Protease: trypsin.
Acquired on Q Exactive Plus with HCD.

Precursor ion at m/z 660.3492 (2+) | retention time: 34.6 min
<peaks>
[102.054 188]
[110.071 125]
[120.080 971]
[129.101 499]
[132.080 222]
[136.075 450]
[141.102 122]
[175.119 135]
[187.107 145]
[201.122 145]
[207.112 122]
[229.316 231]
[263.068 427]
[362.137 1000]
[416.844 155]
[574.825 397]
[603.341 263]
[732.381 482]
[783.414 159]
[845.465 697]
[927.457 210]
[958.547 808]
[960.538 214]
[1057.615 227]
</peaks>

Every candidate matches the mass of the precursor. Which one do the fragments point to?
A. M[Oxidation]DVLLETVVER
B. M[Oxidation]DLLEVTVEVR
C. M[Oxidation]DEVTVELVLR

M[Oxidation]DVLLETVVER, candidate A. Matched b and y ions per candidate: 8 for A, 4 for B and 3 for C.

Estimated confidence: 99%
Assigned peaks: 362.137 [b3] | 958.547 [y8] | 845.465 [y7] | 732.381 [y6] | 263.068 [b2] | 603.341 [y5] | 1057.615 [y9] | 102.054 [immonium E] | 201.122 [internal TV] | 175.119 [y1]